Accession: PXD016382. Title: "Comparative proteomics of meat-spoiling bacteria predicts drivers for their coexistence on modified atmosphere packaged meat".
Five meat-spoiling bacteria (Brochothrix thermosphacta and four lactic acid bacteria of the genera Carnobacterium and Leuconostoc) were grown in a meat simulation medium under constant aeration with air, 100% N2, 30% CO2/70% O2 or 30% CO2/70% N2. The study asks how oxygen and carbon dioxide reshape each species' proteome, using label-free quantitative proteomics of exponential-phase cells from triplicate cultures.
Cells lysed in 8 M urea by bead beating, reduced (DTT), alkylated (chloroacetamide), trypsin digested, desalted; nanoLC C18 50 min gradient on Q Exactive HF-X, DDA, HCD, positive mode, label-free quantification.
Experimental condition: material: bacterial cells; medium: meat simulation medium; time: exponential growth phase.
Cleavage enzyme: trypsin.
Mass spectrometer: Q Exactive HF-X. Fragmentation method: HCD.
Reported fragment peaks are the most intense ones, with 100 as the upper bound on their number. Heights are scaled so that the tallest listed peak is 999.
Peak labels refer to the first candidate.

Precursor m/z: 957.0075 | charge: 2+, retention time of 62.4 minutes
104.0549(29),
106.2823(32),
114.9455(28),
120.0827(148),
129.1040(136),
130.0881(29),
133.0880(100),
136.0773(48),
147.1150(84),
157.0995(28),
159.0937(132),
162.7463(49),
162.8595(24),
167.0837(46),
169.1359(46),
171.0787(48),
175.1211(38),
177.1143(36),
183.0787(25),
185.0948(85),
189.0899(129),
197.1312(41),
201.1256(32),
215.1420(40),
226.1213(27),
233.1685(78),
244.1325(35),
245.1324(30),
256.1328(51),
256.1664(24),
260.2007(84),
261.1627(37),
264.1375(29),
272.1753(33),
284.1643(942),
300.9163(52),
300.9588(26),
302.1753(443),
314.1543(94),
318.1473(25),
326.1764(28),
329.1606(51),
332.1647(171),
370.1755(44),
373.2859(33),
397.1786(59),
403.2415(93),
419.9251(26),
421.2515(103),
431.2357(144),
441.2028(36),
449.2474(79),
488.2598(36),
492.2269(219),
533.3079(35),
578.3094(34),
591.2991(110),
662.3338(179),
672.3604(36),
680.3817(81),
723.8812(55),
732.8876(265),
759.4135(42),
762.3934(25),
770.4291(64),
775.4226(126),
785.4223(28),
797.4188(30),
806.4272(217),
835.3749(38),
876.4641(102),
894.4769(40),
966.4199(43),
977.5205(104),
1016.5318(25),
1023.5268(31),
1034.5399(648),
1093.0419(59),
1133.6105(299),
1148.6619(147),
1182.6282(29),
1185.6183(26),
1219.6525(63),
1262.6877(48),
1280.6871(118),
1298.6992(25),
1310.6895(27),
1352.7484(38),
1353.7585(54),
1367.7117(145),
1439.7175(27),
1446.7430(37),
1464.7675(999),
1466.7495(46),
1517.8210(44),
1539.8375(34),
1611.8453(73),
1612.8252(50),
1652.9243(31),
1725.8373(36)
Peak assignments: -
Top candidate: no confident match
Measured neutral mass: 1912.000 Da